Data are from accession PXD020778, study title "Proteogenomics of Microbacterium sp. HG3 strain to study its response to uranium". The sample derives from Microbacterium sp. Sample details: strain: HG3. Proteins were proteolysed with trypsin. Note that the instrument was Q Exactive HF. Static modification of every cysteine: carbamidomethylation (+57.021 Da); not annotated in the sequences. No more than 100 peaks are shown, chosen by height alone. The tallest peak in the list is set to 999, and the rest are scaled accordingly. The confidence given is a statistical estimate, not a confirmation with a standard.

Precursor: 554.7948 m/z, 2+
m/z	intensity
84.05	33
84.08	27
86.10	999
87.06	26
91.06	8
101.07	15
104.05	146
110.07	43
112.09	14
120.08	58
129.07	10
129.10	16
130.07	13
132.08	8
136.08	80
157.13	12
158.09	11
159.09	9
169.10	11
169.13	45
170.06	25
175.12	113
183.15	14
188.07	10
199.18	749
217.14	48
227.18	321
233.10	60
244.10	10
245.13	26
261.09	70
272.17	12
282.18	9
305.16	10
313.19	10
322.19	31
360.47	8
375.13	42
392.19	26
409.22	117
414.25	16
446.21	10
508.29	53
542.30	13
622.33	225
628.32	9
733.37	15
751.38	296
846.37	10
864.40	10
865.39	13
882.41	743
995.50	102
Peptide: LLMENVSFR
Confidence: very strong, 99%
Alternative assignments: n/a
Modifications: none
Theoretical neutral mass: 1107.5747 Da
Precursor error: +0.3 ppm
Intensity explained: 91%
Backbone bonds with an ion: 8 of 8
Peak annotations:
imm E-H2O 84.05
imm L/I 86.10
imm N 87.06
imm M 104.05
imm R-NH3 112.09
imm F 120.08
y1-NH3 158.09
y1 175.12
a2 199.18
internal LM-CO 217.14
b2 227.18
internal ME-CO 233.10
internal EN 244.10
internal LM 245.13
internal ME 261.09
y2-NH3 305.16
y2 322.19
internal MEN 375.13
y3-NH3 392.19
y3 409.22
y4 508.29
y5 622.33
y6-H2O 733.37
y6 751.38
y7-H2O 864.40
y7-NH3 865.39
y7 882.41
y8 995.50